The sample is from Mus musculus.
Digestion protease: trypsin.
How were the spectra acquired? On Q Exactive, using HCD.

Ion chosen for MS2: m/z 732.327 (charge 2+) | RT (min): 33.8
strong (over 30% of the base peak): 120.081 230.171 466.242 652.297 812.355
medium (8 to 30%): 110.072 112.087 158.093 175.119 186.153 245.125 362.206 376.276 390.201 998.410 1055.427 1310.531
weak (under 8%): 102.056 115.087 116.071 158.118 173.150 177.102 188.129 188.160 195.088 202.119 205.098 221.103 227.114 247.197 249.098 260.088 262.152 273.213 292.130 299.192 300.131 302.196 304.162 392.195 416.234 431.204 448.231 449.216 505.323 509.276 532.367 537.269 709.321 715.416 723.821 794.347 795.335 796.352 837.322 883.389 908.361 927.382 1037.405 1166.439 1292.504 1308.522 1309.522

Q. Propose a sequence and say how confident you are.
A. [TMT6plex]-C[Carbamidomethyl]FDGSSDGFSR (99%)

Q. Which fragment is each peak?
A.
| m/z | ion |
|---|---|
| 466.242 | y4 |
| 230.171 | intact tag |
| 652.297 | b3 |
| 812.355 | y8 |
| 120.081 | immonium F |
| 175.119 | y1 |
| 390.201 | b1 |
| 362.206 | a1 |
| 998.410 | b7 |
| 245.125 | y2-NH3 |
| 158.093 | y1-NH3 |
| 1055.427 | b8 |
| 112.087 | immonium R-NH3 |
| 709.321 | b4 |
| 537.269 | b2 |
| 448.231 | y4-H2O |
| 796.352 | b5 |
| 177.102 | int. GF-CO |
| 262.152 | y2 |
| 449.216 | y4-NH3 |
| 509.276 | a2 |
| 392.195 | y3-NH3 |
| 794.347 | y8-H2O |
| 260.088 | int. DGS |
| 883.389 | b6 |
| 205.098 | int. GF |
| 292.130 | int. GFS |
| 927.382 | y9 |
| 795.335 | y8-NH3 |

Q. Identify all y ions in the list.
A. y1, y2, y4, y8 and y9.

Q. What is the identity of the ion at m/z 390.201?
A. At m/z 390.201: b1, corresponding to the first residue (C), charge 1+.

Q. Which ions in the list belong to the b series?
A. b1, b2, b3, b4, b5, b6, b7 and b8.